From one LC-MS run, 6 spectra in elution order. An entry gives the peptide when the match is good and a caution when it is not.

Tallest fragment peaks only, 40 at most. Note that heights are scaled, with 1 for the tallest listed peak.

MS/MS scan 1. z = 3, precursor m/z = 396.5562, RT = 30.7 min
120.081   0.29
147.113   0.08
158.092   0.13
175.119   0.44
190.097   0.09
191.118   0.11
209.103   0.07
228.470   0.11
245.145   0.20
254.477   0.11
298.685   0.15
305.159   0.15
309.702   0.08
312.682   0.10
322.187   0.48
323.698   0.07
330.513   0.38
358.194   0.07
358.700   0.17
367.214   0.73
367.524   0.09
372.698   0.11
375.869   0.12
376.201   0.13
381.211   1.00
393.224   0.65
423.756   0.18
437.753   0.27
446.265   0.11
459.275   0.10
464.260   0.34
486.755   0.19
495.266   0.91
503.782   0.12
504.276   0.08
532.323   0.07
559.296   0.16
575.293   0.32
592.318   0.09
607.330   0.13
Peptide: LAHGTTTLAFR
Estimated confidence: 90%
Molecular formula: C53H86N16O15 | Source protein: Proteasome subunit beta type-11 (PSMB11, A5LHX3) | Protein's organism: Homo sapiens | Observed mass: 1186.647 Da
Fragment annotation: 393.224 (y3+) | 322.187 (b3+) | 175.119 (y1+) | 120.081 (imm F) | 245.145 (y4-NH3++) | 305.159 (y2-NH3+) | 376.201 (y3-NH3+) | 158.092 (y1-NH3+)

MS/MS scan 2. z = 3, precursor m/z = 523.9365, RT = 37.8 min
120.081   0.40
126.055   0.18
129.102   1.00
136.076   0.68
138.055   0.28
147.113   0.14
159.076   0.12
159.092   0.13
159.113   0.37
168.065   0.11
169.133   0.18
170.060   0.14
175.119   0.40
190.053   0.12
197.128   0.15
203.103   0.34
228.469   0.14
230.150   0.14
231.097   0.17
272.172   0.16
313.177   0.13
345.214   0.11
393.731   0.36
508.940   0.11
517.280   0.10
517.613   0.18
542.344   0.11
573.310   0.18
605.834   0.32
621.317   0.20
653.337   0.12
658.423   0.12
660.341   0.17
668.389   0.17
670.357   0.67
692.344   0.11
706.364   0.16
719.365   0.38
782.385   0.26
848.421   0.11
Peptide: TEEGGDRGAPGLALAR
Estimated confidence: 60%
Observed mass: 1568.788 Da
Fragment annotation: 670.357 (y14++) | 175.119 (y1+) | 203.103 (a2+) | 605.834 (y13++) | 231.097 (b2+)

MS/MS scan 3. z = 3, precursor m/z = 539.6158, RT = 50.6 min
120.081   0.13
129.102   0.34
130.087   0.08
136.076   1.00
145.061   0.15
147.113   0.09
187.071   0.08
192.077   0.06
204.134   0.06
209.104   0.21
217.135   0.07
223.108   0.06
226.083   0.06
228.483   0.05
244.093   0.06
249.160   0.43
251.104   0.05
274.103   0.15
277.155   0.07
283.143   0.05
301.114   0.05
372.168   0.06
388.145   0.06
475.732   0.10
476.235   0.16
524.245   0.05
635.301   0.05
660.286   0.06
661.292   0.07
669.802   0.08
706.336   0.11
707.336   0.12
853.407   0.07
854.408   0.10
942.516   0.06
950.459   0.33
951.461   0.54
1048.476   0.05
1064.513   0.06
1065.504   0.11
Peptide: AHYFGVGGGVHLFQK
Estimated confidence: 90%
Molecular formula: C77H109N21O18 | Source protein: Histidine protein methyltransferase 1 homolog (METTL18, O95568) | Protein's organism: Homo sapiens | Observed mass: 1615.826 Da
Fragment annotation: 136.076 (imm Y) | 129.102 (y1-H2O+) | 209.104 (b2+) | 120.081 (imm F) | 147.113 (y1+) | 130.087 (y1-NH3+) | 942.516 (y9+) | 372.168 (b3+) | 1064.513 (b11-H2O+)

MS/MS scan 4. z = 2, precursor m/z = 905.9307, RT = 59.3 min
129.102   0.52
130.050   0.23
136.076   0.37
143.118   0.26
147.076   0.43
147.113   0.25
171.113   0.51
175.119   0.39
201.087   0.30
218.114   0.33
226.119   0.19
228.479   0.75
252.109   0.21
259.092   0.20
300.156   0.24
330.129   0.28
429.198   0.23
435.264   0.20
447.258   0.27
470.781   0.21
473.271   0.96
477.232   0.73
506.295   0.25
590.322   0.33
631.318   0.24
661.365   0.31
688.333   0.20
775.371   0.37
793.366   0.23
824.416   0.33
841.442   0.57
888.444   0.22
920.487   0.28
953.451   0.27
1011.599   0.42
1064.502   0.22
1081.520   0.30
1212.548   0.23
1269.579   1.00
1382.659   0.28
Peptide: VAEELGMQEYAITNDK
Estimated confidence: 99%
Molecular formula: C77H123N19O29S | Source protein: Ribonuclease 3 (DROSHA, Q9NRR4) | Protein's organism: Homo sapiens | Observed mass: 1809.847 Da
Fragment annotation: 1269.579 (y11+) | 477.232 (y4+) | 129.102 (y1-H2O+) | 171.113 (b2+) | 136.076 (imm Y) | 824.416 (y7+) | 1081.520 (y9+) | 1382.659 (y12+) | 330.129 (internal AEE) | 953.451 (y8+) | 143.118 (a2+) | 147.113 (y1+) | 300.156 (b3+) | 1212.548 (y10+) | 429.198 (b4+)

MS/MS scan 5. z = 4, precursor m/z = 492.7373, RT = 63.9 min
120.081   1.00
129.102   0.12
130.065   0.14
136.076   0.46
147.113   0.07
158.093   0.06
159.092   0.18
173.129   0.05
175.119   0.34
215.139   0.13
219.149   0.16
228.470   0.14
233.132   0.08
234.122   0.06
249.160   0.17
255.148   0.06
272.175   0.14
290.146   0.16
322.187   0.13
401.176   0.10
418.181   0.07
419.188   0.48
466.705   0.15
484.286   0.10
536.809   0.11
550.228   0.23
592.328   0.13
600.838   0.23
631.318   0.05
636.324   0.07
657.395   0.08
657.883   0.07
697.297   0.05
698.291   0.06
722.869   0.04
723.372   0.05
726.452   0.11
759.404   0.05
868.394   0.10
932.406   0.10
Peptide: IDDRKEWLTNFMEDR
Estimated confidence: 90%
Molecular formula: C85H130N24O28S | Observed mass: 1966.920 Da
Fragment annotation: 120.081 (imm F) | 419.188 (y3+) | 175.119 (y1+) | 550.228 (y4+) | 159.092 (imm W) | 290.146 (y2+) | 215.139 (internal LT) | 401.176 (y3-H2O+) | 636.324 (b10++) | 158.093 (y1-NH3+) | 697.297 (y5+)

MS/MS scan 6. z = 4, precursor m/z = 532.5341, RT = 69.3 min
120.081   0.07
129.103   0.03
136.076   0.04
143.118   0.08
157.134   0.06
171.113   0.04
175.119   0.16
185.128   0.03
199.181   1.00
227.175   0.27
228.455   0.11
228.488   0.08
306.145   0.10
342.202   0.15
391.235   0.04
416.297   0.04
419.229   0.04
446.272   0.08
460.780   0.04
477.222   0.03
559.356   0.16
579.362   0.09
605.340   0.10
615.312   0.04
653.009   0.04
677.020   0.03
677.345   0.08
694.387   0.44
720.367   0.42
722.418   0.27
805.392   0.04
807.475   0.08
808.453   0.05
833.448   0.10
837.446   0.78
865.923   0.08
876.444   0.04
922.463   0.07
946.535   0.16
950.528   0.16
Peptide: VALLDVFREAHAQSIGMNR
Estimated confidence: 90%
Molecular formula: C92H151N29O27S | Source protein: DNA replication licensing factor MCM3 (MCM3, P25205) | Protein's organism: Homo sapiens | Observed mass: 2126.107 Da
Fragment annotation: 175.119 (y1+) | 865.923 (y15++) | 677.345 (y6+) | 143.118 (a2+) | 120.081 (imm F) | 922.463 (y16++) | 805.392 (y7+) | 171.113 (b2+) | 653.009 (y17+++) | 876.444 (y8+) | 615.312 (y16+++) | 477.222 (y4+)

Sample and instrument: The sample was obtained from Homo sapiens. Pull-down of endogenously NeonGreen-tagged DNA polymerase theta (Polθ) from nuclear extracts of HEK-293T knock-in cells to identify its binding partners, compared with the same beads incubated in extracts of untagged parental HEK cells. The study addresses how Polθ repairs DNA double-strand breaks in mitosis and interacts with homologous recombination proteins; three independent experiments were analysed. Sample details: strain: HEK-293T; material: nuclear extract; extract: mNeonGreen-Trap immunoprecipitation. Proteins were digested with trypsin. The instrument in this experiment was Orbitrap Exploris 480; ions were fragmented by HCD.